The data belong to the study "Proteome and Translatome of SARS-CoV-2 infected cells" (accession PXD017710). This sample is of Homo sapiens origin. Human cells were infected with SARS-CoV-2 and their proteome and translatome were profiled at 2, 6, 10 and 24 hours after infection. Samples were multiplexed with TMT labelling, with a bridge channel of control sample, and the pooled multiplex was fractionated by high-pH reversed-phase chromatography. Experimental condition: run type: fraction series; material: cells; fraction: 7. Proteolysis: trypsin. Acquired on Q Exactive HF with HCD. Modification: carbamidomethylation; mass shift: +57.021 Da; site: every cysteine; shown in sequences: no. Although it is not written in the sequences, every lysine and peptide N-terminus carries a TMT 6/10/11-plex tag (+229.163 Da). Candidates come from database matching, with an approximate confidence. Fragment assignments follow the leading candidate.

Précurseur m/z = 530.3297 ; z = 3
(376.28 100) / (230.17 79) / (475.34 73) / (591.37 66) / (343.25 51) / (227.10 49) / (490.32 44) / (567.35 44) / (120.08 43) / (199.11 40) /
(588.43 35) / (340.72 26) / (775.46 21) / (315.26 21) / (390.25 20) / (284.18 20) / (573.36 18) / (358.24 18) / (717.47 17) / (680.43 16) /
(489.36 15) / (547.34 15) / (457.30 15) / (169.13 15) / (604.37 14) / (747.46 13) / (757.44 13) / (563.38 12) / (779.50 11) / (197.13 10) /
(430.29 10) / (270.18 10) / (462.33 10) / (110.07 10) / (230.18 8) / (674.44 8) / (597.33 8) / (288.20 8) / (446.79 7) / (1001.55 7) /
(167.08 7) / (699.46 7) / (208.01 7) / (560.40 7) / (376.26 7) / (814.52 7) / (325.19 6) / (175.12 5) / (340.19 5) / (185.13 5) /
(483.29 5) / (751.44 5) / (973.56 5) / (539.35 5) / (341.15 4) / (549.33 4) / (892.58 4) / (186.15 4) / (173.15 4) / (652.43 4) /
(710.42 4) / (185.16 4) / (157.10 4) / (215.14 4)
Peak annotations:
376.28: y1
475.34: y2
588.43: y3
717.47: y4
814.52: y5
343.25: b1
490.32: b2
591.37: b3
775.46: b5
1001.55: b7
699.46: y4-18
573.36: b3-18
757.44: b5-18
315.26: a1
462.33: a2
563.38: a3
747.46: a5
973.56: a7
199.11: int. TP
227.10: int. PE
340.19: int. PEI
120.08: imm. F
230.17: intact tag
Proposed peptide: LFTPSPEIVK
How sure: secure
Mods: only the fixed ones; Chemical formula: C70[13C]8H127N13[15N]2O19; Calculated monoisotopic mass: 1587.9642 Da; Precursor mass error: +1.9 ppm; Explained intensity: 64%; Cleavages seen: 8 of 9; From protein: Polyribonucleotide nucleotidyltransferase 1, mitochondrial (PNPT1, Q8TCS8); Position in protein: 276-285; Observed mass: 1587.967 Da
Probably co-isolated: ISHLVLPVQPENALK (4+, m/z 529.83): b2 430.29, y2 489.36, y3 560.40, b3 567.35, y4 674.44, b4 680.43, b5 779.50, b6 892.58